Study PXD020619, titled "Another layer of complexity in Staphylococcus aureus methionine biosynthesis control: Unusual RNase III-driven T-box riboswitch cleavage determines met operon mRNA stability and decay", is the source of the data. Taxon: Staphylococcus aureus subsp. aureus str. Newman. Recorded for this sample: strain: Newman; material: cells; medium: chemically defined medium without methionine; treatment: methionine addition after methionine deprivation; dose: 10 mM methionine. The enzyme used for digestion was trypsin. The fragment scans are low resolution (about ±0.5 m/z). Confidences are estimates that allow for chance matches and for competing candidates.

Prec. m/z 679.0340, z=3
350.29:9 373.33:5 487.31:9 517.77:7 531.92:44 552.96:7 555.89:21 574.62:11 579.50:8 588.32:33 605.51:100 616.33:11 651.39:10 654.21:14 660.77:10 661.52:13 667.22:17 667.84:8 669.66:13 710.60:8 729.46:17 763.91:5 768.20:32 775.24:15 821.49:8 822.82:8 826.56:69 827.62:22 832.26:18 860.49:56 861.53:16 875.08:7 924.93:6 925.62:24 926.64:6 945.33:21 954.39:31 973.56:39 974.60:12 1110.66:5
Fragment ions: 605.51 [y10++] | 826.56 [b8] | 860.49 [y7] | 531.92 [b10++] | 973.56 [y8] | 588.32 [b11++] | 768.20 [y13++] | 954.39 [y17++] | 925.62 [b9 or y16++] | 827.62 [b8 isotope] | 555.89 [y9++] | 945.33 [b17++ or y17-H2O++] | 832.26 [b15++] | 729.46 [y6] | 861.53 [y7 isotope] | 775.24 [b14++] | 974.60 [y8 isotope] | 616.33 [y5] | 487.31 [y4] | 579.50 [b11-H2O++] | 875.08 [y15++] | 373.33 [y3] | 1110.66 [y9]
Best hit: KGTTLPIDVHLMIENPEK (prob. 0.99)
PTMs: none
Theoretical neutral mass: 2034.0820 Da
Share of listed intensity explained: 79%
Taxon: Staphylococcus aureus
Measured neutral mass: 2034.080 Da
Residues whose order the peaks leave open: G2-T3, T4-L5, P6-D8, P16-K18